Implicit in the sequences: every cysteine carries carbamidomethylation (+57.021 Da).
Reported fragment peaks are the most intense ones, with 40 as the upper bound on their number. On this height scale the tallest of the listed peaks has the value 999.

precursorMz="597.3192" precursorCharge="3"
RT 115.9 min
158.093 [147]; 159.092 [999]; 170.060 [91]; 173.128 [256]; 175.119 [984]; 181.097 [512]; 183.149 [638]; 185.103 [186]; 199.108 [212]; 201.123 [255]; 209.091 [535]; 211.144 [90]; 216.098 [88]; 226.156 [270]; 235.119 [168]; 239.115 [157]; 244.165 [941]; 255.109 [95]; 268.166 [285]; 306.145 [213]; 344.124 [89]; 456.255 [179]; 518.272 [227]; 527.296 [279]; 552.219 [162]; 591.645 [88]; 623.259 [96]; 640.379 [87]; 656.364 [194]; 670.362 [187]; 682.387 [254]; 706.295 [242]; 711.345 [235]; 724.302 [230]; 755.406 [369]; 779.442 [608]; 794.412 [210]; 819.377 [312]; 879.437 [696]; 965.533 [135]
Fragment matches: 158.093 [y1-NH3] | 175.119 [y1] | 185.103 [b1] | 239.115 [b2-NH3] | 456.255 [b8(2+)] | 518.272 [y8(2+)] | 527.296 [b5] | 591.645 [precursor-NH3(3+)] | 640.379 [b6] | 670.362 [b12(2+)] | 711.345 [y5] | 755.406 [b7] | 794.412 [y14-H2O(2+)] | 879.437 [y7]
Top candidate: (+27.99)-RASALIDRPAPYFER [moderate]; else RAS(+27.99)ALIDRPAPYFER [very weak]
The peaks do not settle the modification site.
Measured neutral mass: 1788.936 Da

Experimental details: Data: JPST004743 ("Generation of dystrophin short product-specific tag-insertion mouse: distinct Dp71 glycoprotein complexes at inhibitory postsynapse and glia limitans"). In terms of species, the sample is from Mus musculus. The sample was digested using trypsin. The instrument was Q Exactive, and the fragmentation method was HCD.